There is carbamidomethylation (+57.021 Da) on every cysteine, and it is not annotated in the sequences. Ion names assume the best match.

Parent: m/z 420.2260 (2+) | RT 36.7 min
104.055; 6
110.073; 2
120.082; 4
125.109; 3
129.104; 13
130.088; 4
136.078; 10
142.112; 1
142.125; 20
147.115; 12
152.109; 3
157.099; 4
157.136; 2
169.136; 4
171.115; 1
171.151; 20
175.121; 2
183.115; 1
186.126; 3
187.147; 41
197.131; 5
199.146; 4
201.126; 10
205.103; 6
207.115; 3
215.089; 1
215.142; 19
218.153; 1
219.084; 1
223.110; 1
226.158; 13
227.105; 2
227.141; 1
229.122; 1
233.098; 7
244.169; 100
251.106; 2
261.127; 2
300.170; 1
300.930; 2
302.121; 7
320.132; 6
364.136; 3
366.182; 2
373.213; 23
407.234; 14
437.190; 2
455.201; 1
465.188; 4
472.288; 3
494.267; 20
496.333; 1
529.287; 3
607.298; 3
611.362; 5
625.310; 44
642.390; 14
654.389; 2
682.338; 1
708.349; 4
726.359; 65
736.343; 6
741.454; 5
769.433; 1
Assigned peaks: 104.055 -> imm(M) | 129.104 -> y1-H2O+ | 130.088 -> y1-NH3+ | 136.078 -> imm(Y) | 147.115 -> y1+ | 187.147 -> a2+ | 197.131 -> b2-H2O+ | 205.103 -> TM-CO internal | 215.089 -> TM-H2O internal | 215.142 -> b2+ | 219.084 -> MS internal | 223.110 -> SY-CO internal | 226.158 -> y2-H2O+ | 227.141 -> y2-NH3+ | 233.098 -> TM internal | 244.169 -> y2+ | 251.106 -> SY internal | 261.127 -> YP internal | 302.121 -> TMS-H2O internal | 320.132 -> TMS internal | 407.234 -> y3+ | 494.267 -> y4+ | 607.298 -> y5-H2O+ | 625.310 -> y5+ | 708.349 -> y6-H2O+ | 726.359 -> y6+
Rank 1: ITMSYPK
Certainty: confident, 99%
Alternative assignments: -
PTMs: none
Calculated mass: 838.4259 Da
Observed mass: 838.437 Da

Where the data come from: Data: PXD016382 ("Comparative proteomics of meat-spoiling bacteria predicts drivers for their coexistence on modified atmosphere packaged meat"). The sample: material: bacterial cells; medium: meat simulation medium; time: exponential growth phase. The digest was prepared with trypsin. Mass spectrometer: Q Exactive HF-X. Fragmentation method: HCD.